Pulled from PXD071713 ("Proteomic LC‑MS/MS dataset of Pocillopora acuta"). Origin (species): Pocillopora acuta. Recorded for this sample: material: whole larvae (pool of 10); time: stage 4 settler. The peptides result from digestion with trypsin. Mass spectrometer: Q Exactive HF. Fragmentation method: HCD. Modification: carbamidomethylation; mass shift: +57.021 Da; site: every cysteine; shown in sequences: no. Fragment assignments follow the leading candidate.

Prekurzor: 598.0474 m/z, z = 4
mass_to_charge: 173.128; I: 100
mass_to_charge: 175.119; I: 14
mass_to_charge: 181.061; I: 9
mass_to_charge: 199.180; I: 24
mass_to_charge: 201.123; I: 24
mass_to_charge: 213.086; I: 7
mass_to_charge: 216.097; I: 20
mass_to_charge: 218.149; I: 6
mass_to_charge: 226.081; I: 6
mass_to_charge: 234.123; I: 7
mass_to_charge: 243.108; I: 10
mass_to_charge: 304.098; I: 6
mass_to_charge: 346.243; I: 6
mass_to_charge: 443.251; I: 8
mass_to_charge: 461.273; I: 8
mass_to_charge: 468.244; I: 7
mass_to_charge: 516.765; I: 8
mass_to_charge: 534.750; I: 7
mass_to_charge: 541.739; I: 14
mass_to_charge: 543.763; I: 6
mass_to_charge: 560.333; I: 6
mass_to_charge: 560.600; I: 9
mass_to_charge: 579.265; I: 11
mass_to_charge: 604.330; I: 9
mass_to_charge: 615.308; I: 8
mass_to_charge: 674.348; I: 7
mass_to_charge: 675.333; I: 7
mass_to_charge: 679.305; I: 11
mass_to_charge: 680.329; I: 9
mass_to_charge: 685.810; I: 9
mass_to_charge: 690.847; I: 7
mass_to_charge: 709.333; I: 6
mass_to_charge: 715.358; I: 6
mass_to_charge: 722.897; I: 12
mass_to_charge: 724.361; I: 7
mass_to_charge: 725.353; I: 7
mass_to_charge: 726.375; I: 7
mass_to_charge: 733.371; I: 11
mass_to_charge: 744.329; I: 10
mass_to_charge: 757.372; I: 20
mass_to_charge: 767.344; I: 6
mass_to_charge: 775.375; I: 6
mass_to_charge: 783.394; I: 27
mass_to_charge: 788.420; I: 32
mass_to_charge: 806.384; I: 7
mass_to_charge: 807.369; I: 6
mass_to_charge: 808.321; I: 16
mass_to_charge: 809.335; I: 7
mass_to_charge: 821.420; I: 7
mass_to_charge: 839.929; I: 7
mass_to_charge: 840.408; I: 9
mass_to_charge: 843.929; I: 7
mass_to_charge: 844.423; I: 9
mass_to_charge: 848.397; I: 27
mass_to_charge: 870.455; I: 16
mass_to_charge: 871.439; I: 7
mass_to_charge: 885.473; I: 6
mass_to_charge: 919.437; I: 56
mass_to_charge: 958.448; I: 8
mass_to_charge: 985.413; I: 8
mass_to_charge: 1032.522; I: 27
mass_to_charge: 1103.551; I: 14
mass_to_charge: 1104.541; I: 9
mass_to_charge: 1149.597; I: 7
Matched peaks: [(218.149, "y2"), (346.243, "y3"), (604.330, "y5"), (733.371, "y6"), (848.397, "y7"), (919.437, "y8"), (1032.522, "y9"), (516.765, "y9(2+)"), (1103.551, "y10"), (201.123, "b2"), (715.358, "y6-18"), (543.763, "y10-17(2+)"), (173.128, "a2")]
Matches:
* SLEDKLQETNQALADEEEKAK - 90%
Monoisotopic mass: 2388.1656 Da | Bonds covered: 9 of 20 | Stretches of unproven order: S1-L2, E3-Q11, A20-K21